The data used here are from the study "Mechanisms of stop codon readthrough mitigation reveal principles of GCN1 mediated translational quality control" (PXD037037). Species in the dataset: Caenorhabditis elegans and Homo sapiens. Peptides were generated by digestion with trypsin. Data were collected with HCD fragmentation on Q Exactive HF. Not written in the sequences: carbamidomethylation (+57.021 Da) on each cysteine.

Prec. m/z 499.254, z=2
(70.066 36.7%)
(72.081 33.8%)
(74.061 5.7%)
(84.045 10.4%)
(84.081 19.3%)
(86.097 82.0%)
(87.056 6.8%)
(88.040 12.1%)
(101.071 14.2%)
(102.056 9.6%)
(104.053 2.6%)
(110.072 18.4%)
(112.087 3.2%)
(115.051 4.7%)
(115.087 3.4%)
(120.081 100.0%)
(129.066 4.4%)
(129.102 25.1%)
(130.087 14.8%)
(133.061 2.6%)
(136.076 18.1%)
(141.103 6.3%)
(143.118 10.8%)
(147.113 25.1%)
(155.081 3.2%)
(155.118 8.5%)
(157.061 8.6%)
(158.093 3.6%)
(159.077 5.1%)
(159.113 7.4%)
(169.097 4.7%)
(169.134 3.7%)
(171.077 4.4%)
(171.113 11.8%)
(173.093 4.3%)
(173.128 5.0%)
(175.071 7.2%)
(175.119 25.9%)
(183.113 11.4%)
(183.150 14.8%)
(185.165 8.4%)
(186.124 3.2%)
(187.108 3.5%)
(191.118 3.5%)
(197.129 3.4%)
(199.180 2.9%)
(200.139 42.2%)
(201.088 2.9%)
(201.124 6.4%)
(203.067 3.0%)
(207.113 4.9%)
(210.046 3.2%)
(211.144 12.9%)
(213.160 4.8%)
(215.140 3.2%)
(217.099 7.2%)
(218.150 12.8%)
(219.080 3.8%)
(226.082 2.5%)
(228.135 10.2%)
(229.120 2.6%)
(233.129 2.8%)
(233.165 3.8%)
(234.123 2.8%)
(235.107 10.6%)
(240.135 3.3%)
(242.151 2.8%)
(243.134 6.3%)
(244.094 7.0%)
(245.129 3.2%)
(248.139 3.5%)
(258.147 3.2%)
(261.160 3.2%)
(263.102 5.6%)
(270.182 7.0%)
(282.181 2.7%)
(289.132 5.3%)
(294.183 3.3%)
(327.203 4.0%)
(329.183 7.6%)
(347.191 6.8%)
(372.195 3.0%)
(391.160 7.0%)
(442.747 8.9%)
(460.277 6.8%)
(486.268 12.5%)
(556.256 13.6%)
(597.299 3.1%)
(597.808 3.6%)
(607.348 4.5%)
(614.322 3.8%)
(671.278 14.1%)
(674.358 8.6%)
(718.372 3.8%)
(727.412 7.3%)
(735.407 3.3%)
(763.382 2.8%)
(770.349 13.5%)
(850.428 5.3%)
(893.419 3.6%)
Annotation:
- y1 +K, 147.11
- y2 +A, 218.15
- y3 +E, 347.19
- y4 +L, 460.28
- y5 +F, 607.35
- y6 +Q, 735.41
- y7 +D, 850.43
- b2 +FD, 263.10
- b3 +Q, 391.16
- y1-H2O, 129.10
- y1-NH3, 130.09
- y2-H2O, 200.14
- y2-NH3, 201.12
- y3-H2O, 329.18
- y6-NH3, 718.37
- a2, 235.11
- E-H2O immonium, 84.05
- K-NH3 immonium, 84.08
- L/I immonium, 86.10
- D immonium, 88.04
- Q immonium, 101.07
- E immonium, 102.06
- F immonium, 120.08
Candidate: FDQFLEAK
Confidence: 0.99
Alternative assignments: none found
Formula: C47H68N10O14 | Theoretical neutral mass: 996.4916 Da | Intensity explained: 45% | Bonds covered: 7 of 7 | Protein: RRM domain-containing protein (rbd-1, Q9XU67) | Stretches of unproven order: none
Probably co-isolated: NLVDSYMR (2+), giving y1 175.12, b2 228.14, b3 327.20, y4 556.26, y5 671.28, y6 770.35